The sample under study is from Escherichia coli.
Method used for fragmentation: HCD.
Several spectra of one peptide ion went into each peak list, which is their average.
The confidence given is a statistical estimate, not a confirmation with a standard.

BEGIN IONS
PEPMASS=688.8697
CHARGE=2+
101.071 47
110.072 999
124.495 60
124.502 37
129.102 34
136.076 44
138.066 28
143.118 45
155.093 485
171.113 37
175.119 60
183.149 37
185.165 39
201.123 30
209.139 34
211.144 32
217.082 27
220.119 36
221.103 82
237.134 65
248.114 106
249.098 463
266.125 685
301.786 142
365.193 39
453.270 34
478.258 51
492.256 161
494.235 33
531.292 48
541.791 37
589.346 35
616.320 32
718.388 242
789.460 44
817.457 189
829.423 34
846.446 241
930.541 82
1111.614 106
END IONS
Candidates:
#1 HQPLLEQHVLY, probability 0.99
PTMs: none | Elemental formula: C64H97N17O17 | Calculated mass: 1375.7248 Da | Share of listed intensity explained: 70% | Bond coverage: 6 of 10 | Protein match: Methylglyoxal synthase (mgsA, P0A731) | Residues: 33-43
Labelled peaks: 531.29 y4, 1111.61 y9, 266.13 b2, 589.35 b5, 718.39 b6, 846.45 b7, 492.26 b8++, 541.79 b9++, 248.11 b2-H2O, 249.10 b2-NH3, 829.42 b7-NH3, 183.15 internal-PL-CO, 209.14 internal-HV-CO, 211.14 internal-PL, 237.13 internal-HV, 365.19 internal-QHV, 453.27 internal-PLLE, 494.24 internal-EQHV, 101.07 immonium Q, 110.07 immonium H, 136.08 immonium Y